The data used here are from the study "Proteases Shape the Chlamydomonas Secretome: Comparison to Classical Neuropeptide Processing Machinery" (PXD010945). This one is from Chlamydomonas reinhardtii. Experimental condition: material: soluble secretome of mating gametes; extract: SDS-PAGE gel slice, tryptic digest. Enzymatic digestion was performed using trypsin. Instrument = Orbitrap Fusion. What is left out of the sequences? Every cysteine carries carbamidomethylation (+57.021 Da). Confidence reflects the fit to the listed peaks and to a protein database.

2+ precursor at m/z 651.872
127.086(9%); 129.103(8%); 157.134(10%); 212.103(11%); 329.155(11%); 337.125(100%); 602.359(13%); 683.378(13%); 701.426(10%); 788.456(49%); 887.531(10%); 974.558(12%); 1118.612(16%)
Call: LAGSSVSVLVQSR
Confidence in the match: 99%
Modifications: none
Cleavages seen: 6 of 12
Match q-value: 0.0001
Protein: Uncharacterized protein (CHLRE_03g185300v5, A8IRI7)
Position in protein: 163-175
Protein's organism: Chlamydomonas reinhardtii
Order not shown by the fragments: L1-A2, G3-S4, L9-R13
What each peak is:
127.086(9%) "?"; 129.103(8%) "?"; 157.134(10%) "a2"; 212.103(11%) "?"; 329.155(11%) "?"; 337.125(100%) "?"; 602.359(13%) "y5"; 683.378(13%) "?"; 701.426(10%) "y6"; 788.456(49%) "y7"; 887.531(10%) "y8"; 974.558(12%) "y9"; 1118.612(16%) "y11"